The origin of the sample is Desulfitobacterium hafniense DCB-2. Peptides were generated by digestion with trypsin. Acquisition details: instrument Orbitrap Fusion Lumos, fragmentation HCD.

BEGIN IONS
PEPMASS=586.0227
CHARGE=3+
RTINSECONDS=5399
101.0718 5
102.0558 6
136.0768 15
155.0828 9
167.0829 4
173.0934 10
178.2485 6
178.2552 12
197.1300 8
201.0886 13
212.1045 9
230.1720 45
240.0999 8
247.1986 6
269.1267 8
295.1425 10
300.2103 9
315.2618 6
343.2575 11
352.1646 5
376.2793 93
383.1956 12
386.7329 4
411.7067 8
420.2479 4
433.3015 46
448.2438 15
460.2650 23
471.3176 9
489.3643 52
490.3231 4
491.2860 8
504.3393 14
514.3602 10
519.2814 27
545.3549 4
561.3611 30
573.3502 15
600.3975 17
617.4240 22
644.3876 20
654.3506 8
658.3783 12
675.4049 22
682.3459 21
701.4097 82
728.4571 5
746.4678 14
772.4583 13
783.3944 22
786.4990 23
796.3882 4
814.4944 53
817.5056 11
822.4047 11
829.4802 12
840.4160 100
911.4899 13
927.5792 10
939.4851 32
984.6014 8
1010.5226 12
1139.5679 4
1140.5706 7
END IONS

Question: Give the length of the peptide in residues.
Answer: A total of 14 residues.

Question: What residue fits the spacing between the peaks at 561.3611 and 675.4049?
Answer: Peak-to-peak difference 114.0438; matches asparagine (N), residue mass 114.0429.

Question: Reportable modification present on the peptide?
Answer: Yes, this peptide carries a TMT 6/10/11-plex tag on the N-terminus and a TMT 6/10/11-plex tag on K14.

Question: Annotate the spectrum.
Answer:
376.28  y1 +K(tmt)
433.30  y2 +G
504.34  y3 +A
561.36  y4 +G
675.40  y5 +N
772.46  y6 +P
386.73  y6(2+)
829.48  y7 +G
460.27  b2 +(tmt)-TE
573.35  b3 +I
644.39  b4 +A
701.41  b5 +G
814.49  b6 +L
927.58  b7 +I
984.60  b8 +G
658.38  y5-NH3
545.35  a3
786.50  a6
155.08  int. GP
212.10  int. PN
269.13  int. GPN
102.06  imm(E)
230.17  tag ion

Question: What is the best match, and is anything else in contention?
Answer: (tmt)-TEIAGLIGPNGAGK(tmt)
Assignment confidence: almost certain

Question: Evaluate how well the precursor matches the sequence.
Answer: Calculation gives m/z 586.0172, hence an error of +9.5 ppm.